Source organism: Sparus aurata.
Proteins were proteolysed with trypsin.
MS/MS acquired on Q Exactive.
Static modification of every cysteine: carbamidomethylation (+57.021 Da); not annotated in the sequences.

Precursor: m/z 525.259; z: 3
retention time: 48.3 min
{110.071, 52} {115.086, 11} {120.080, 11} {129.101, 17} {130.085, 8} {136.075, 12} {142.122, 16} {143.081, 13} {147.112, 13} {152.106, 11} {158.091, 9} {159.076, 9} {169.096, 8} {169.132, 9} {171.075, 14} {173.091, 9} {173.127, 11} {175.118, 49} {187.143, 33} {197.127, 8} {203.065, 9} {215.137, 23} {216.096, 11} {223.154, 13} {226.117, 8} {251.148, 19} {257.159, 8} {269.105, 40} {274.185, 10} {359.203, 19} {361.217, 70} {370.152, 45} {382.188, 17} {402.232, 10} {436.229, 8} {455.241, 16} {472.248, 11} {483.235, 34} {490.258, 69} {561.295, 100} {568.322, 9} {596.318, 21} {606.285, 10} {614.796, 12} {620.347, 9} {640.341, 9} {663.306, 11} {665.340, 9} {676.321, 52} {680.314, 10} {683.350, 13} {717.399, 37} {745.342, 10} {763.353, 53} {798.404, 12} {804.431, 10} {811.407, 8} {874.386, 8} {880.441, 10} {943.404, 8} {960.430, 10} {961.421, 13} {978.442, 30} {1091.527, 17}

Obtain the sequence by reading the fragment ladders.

The precursor m/z of 525.259 at charge 3+ translates to a neutral mass of 1572.755 Da.

Starting from water plus a proton (19.018), the y series reads from the C-terminus:
y1 175.118: +156.100 = R
y2 274.185: +99.067 = V
y3 361.217: +87.032 = S
y4 490.258: +129.041 = E
y5 561.295: +71.037 = A
y6 676.321: +115.026 = D
y7 763.353: +87.032 = S
y9 978.442: +215.089 = a gap that may be N + T, or Q + S (this step gives no order)
y10 1091.527: +113.085 = L/I
Interval from the last y ion to the full peptide (MH+): 482.24 = a gap that this step does not resolve

b series, N-terminal residue first, counted from a proton (1.007):
b2 215.137: +214.130 = a gap that may be L/I + T (this step gives no order)
b4 483.235: +268.098 = a gap that may be H + M (this step gives no order)
b5 596.318: +113.083 = L/I
b6 683.350: +87.032 = S
b7 811.407: +128.057 = Q

Together the steps give [gap 214.130][gap 268.098]LSQSDAESVR, with each open stretch written as its mass. Each L may be isoleucine.

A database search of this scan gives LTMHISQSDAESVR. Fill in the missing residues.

Gap 214.130 -> LT (214.132)
Gap 268.098 -> MH (268.099)
The peptide's calculated mass is 1572.757 Da.

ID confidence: confident, 99%
Peak assignments: 110.071 = Imm-H; 158.091 = y1-NH3+; 175.118 = y1+; 187.143 = a2+; 197.127 = b2-H2O+; 203.065 = internal SD; 215.137 = b2+; 216.096 = internal SQ; 223.154 = internal HI-CO; 251.148 = internal HI; 257.159 = y2-NH3+; 269.105 = internal MH; 274.185 = y2+; 361.217 = y3+; 370.152 = internal TMH; 382.188 = internal MHI; 455.241 = a4+; 472.248 = y4-H2O+; 483.235 = b4+; 490.258 = y4+; 561.295 = y5+; 568.322 = a5+; 596.318 = b5+; 606.285 = y11-NH3++; 614.796 = y11++; 665.340 = b6-H2O+; 676.321 = y6+; 680.314 = y12++; 683.350 = b6+; 745.342 = y7-H2O+; 763.353 = y7+; 811.407 = b7+; 874.386 = y8-NH3+; 960.430 = y9-H2O+; 961.421 = y9-NH3+; 978.442 = y9+; 1091.527 = y10+